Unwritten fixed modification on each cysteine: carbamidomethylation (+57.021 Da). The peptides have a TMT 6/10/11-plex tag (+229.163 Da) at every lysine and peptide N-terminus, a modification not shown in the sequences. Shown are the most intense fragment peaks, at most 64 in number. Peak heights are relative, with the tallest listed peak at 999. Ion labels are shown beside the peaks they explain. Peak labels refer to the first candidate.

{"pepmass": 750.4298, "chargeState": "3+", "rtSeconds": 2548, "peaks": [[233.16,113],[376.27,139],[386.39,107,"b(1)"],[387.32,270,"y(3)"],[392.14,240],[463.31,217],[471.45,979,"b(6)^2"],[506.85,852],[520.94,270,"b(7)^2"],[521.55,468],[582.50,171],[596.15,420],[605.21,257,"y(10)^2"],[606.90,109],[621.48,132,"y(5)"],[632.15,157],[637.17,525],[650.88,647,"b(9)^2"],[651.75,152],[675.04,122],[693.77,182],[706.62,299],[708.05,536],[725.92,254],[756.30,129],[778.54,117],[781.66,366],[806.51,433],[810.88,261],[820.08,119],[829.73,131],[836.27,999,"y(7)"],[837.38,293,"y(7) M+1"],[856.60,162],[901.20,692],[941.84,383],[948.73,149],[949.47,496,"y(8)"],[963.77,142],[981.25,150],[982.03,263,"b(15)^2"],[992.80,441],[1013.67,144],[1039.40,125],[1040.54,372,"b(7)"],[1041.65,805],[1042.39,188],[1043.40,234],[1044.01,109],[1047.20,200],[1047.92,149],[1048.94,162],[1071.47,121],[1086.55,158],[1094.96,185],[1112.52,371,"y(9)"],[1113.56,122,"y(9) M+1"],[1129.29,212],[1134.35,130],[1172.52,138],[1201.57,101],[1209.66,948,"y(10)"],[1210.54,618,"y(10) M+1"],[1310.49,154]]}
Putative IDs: {"RVGVWNVPYISQAYVIR": "99%"}
Modified residues: only the fixed ones | Elemental formula: C103[13C]4H166N27[15N]O25 | Calculated monoisotopic mass: 2248.2683 Da | Mass error: -0.3 ppm | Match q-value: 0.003 | Protein: Multifunctional procollagen lysine hydroxylase and glycosyltransferase LH3 (PLOD3, O60568) | Position in protein: 452-468 | Neutral mass: 2248.268 Da

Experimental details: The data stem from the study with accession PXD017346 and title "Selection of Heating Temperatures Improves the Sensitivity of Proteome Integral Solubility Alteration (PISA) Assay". Source organism: Homo sapiens. Conditions of this sample: material: cell line lysate. Cleaved with trypsin. MS2 spectra: CID, acquired on Orbitrap Fusion. Fragment m/z values are accurate only to about 0.5.